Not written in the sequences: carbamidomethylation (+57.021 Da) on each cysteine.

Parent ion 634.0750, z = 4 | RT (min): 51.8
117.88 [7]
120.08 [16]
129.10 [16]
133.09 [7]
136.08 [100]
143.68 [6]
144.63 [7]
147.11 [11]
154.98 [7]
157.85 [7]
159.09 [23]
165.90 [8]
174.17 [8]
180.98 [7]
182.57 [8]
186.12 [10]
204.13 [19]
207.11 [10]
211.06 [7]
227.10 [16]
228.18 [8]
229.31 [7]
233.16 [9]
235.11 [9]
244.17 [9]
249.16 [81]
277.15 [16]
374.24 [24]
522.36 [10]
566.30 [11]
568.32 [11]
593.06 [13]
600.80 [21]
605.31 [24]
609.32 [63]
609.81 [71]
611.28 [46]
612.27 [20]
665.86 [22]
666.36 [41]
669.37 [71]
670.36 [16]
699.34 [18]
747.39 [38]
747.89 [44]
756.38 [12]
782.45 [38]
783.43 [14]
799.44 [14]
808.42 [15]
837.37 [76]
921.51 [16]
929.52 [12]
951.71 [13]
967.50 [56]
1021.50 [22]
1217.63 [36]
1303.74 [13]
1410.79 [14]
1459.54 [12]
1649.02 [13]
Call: EAGKQDPELAYISSNFITGHGIGK via the M+1 peak (probable, 90%)
Protein match: Endoribonuclease Dicer (DICER1, Q9UPY3) | Protein positions: 463-486 | Species: Homo sapiens | Neutral mass: 2532.271 Da (M+1 peak) | Residues the ladder does not order: E1-A10, S13-N15, G19-H20, G21-I22
Ion assignments: 147.11 is y1, 204.13 is y2, 374.24 is y4, 568.32 is y6, 669.37 is y7, 782.45 is y8, 929.52 is y9, 1217.63 is y12, 609.32 is y12^2, 665.86 is y13^2, 747.39 is y14^2, 129.10 is y1-H2O, 186.12 is y2-H2O, 600.80 is y12-NH3^2, 611.28 is b6-H2O, 837.37 is b8-H2O, 1021.50 is b10-H2O, 207.11 is int AY-CO, 227.10 is int PE, 235.11 is int AY, 249.16 is int YI-CO, 277.15 is int YI, 120.08 is imm. F, 136.08 is imm. Y, 609.81 is y12^2 M+1, 666.36 is y13^2 M+1, 747.89 is y14^2 M+1

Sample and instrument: The specimen is from Homo sapiens. Digested with trypsin. Method used for fragmentation: HCD.